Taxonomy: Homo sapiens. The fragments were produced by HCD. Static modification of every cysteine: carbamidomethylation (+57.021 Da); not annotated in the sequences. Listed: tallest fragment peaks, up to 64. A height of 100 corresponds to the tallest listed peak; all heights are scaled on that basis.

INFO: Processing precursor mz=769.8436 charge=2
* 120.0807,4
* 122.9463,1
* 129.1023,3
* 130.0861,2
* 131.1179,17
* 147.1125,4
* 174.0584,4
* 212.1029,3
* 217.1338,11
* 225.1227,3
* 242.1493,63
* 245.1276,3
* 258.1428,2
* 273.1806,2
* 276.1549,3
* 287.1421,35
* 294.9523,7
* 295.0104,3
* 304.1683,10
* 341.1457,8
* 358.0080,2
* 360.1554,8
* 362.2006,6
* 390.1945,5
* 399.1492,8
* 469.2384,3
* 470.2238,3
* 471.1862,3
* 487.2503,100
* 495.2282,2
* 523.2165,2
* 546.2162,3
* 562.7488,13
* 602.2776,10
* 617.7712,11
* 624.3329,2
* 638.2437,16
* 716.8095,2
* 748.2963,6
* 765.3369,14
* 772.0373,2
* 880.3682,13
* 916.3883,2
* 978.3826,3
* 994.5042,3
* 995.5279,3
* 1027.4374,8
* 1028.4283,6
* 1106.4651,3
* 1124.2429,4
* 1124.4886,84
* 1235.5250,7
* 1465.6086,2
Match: (+42.01)-MLQPFDYDPNEK (confident, 99%)
PTMs: acetylation on the N-terminus
Bond coverage: 11 of 11
Precursor neutral mass: 1537.673 Da
Order not shown by the fragments: none
Identified fragments: 147.1125 (y1) | 276.1549 (y2) | 390.1945 (y3) | 487.2503 (y4) | 602.2776 (y5) | 765.3369 (y6) | 880.3682 (y7) | 1027.4374 (y8) | 1124.4886 (y9) | 562.7488 (y9 2+) | 174.0584 (b1) | 287.1421 (b2) | 129.1023 (y1-H2O) | 130.0861 (y1-NH3) | 258.1428 (y2-H2O) | 469.2384 (y4-H2O) | 470.2238 (y4-NH3) | 1235.5250 (y10-NH3) | 617.7712 (y10-H2O 2+) | 495.2282 (b4-NH3) | 212.1029 (PN internal) | 217.1338 (PF-CO internal) | 242.1493 (LQ internal) | 245.1276 (PF internal) | 341.1457 (PNE internal) | 360.1554 (PFD internal) | 523.2165 (PFDY internal) | 638.2437 (PFDYD internal) | 120.0807 (imm F)